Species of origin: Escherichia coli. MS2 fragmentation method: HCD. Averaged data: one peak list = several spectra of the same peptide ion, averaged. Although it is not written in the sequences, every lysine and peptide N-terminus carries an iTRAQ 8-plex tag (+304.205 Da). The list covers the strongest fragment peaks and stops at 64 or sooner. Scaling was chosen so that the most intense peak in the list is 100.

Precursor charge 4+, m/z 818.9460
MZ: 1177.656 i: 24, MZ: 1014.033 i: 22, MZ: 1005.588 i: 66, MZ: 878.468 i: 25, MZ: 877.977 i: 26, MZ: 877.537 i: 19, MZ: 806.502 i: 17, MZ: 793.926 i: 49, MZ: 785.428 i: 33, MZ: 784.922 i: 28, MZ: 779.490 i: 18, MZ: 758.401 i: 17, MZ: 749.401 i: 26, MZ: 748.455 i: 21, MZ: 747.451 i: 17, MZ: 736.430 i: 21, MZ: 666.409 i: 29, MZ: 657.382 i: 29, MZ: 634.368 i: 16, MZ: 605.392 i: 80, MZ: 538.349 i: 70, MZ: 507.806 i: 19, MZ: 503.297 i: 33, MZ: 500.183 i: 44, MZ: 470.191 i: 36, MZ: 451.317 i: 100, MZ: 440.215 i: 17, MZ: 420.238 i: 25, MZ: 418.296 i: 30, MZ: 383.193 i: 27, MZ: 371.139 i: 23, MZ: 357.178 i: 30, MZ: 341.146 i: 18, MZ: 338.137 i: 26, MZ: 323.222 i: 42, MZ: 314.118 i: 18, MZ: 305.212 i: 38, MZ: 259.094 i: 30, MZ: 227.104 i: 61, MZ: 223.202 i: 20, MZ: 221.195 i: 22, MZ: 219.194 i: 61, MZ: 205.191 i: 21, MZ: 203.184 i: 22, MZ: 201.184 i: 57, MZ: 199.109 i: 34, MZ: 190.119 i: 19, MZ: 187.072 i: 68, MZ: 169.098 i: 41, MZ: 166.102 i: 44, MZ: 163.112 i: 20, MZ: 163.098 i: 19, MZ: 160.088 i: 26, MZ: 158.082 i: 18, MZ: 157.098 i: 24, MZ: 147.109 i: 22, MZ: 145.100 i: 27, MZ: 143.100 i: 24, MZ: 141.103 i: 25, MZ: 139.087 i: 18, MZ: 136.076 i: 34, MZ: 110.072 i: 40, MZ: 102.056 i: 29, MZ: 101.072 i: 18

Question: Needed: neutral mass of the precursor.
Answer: (m/z − 1.00728) × 4 = 3271.755 Da.

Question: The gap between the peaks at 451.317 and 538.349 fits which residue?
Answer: The step is 87.032; serine (S) has residue mass 87.032 and matches it.

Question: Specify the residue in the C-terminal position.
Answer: K = lysine.

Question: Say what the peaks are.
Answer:
ion	m/z
y1 +K	451.317
y2 +S	538.349
y3 +Q	666.409
y4 +L	779.490
y6 +PE	1005.588
y6^2+	503.297
b1 +L	418.296
b5	806.502
b6 +A	877.537
b7^2+ +H	507.806
b10^2+ +ALD	657.382
b12^2+ +N(deam)S	758.401
b13^2+ +A	793.926
b15^2+ +PA	877.977
b12-18^2+	749.401
b13-18^2+	784.922
internal-PAVD	383.193
internal-PAVDG	440.215
imm(Q)	101.072
imm(E)	102.056
imm(H)	110.072
whole tag	305.212
b13-18^2+ iso1	785.428
b15^2+ iso1	878.468

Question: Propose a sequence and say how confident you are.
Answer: LGFAIAHALDN(deam)SAPAVDGIEPELQSK (very high)